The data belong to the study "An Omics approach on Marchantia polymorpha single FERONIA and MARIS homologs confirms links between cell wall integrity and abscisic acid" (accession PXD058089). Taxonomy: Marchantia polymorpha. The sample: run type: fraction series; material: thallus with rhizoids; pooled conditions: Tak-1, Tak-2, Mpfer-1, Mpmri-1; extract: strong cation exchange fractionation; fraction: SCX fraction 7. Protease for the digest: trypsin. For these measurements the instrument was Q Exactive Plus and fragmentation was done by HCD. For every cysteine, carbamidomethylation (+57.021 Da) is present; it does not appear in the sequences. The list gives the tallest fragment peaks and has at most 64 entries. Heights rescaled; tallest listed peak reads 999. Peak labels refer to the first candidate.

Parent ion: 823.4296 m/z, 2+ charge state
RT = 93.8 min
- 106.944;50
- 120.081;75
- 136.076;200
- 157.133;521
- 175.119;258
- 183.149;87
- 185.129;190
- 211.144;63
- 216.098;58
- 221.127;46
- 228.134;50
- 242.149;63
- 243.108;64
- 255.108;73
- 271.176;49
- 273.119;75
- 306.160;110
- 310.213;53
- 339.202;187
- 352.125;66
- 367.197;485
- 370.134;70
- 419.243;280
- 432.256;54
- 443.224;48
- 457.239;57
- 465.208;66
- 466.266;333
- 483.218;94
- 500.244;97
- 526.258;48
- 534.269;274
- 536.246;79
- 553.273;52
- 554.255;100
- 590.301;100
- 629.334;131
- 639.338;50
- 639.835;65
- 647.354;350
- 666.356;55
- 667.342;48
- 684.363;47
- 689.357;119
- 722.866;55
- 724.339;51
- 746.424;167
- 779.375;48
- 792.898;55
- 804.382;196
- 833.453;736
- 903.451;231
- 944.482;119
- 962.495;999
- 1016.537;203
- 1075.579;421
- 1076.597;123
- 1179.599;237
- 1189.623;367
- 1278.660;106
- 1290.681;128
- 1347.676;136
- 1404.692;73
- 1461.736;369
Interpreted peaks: 175.12 = y1, 306.16 = y2, 419.24 = y3, 534.27 = y4, 647.35 = y5, 746.42 = y6, 833.45 = y7, 962.50 = y8, 1075.58 = y9, 1189.62 = y10, 1290.68 = y11, 1461.74 = y14, 185.13 = b2, 242.15 = b3, 457.24 = b6, 684.36 = b8, 944.48 = y8-H2O, 553.27 = b7-H2O, 554.26 = b7-NH3, 666.36 = b8-H2O, 667.34 = b8-NH3, 157.13 = a2, 216.10 = internal TN, 228.13 = internal NL, 255.11 = internal GTN-H2O, 273.12 = internal GTN
Proposed peptides:
- ALGGGTNLESVLDLMR (confidence 0.99)
Formula: C69H120N20O24S | Calculated mass: 1644.8505 Da | From protein: Uncharacterized protein (AXG93_2584s1590, A0A176VJG6) | Precursor neutral mass: 1644.845 Da